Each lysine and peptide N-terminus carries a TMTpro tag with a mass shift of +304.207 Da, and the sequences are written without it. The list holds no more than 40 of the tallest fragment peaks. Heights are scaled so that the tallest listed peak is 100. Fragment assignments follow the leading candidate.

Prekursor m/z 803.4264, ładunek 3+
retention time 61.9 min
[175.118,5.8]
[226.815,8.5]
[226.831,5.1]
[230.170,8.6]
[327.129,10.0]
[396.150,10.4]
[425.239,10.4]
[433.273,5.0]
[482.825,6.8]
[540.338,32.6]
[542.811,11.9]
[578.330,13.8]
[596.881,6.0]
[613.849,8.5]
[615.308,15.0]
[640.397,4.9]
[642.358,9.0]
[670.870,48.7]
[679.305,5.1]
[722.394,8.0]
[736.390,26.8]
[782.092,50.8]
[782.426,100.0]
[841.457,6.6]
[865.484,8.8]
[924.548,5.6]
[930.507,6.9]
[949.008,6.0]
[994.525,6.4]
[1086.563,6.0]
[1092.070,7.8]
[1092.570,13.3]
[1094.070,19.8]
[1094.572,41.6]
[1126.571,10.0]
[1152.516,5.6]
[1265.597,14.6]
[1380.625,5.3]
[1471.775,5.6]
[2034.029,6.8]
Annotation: y1 +R at 175.118; y5 at 679.305; b1 +Q at 433.273; b3^2 +KV at 482.825; b4^2 +D at 540.338; b5^2 +L at 596.881; b6^2 +S at 640.397; b10^2 at 865.484; b12^2 +EE at 994.525; y5-CH4SO at 615.308; y10-CH4SO at 1152.516; y11-CH4SO at 1265.597; y12-CH4SO at 1380.625; prec-CH4SO^3 at 782.092; prec-CH4SO^3+i at 782.426
Leading candidate: QKVDLSTFSDEEVM(+15.99)R (0.90)
Modifications: oxidation on M14
Formula: C91[13C]14H172N22[15N]4O35S
Precursor error: +1.0 ppm
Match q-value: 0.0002
Observed mass: 2407.257 Da
Order taken from the database: K2-V3, T7-D10, V13-M14

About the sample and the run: Proteins were cut into peptides with trypsin. These spectra were measured on Orbitrap Fusion Lumos.